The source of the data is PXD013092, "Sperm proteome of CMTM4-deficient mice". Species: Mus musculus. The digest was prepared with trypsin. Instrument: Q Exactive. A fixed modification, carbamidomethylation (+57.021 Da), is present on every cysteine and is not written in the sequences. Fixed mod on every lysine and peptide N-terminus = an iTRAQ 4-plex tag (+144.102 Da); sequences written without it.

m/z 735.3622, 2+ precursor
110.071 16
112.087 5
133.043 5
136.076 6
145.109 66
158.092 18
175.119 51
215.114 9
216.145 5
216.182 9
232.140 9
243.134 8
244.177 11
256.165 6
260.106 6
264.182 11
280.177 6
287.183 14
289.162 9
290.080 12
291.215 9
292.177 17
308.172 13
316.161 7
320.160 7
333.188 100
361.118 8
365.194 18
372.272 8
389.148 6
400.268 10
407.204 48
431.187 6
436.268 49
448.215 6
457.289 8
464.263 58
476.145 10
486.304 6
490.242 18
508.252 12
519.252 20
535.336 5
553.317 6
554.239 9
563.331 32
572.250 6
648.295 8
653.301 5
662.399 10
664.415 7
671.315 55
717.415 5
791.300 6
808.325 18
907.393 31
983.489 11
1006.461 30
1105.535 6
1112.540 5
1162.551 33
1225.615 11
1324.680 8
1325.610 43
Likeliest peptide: YGVVVCEADTGR
Confidence: 0.99
Molecular formula: C59[13C]3H100N17[15N]O21S
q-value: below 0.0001
Source protein: Mannose-1-phosphate guanylyltransferase catalytic subunit beta (Gmppb, Q8BTZ7)
Position in protein: 144-155
Protein's organism: Mus musculus
Precursor neutral mass: 1468.710 Da
Assigned peaks: 333.188 (y3), 145.109 (whole tag), 464.263 (b3), 175.119 (y1), 436.268 (a3), 1162.551 (y11), 563.331 (b4), 907.393 (y8), 1006.461 (y9), 519.252 (y5), 365.194 (b2), 808.325 (y7), 158.092 (y1-17), 308.172 (b1), 290.080 (CE internal), 662.399 (b5), 476.145 (CEAD internal), 232.140 (y2), 215.114 (y2-17), 361.118 (CEA internal), 648.295 (y6), 316.161 (y3-17), 1105.535 (y10), 448.215 (y4), 256.165 (GVV internal), 260.106 (VC internal), 136.076 (Imm-Y), 791.300 (y7-17), 280.177 (a1), 431.187 (y4-17), 389.148 (VCE internal), 133.043 (Imm-C(cam)), 535.336 (a4), 112.087 (Imm-R-17)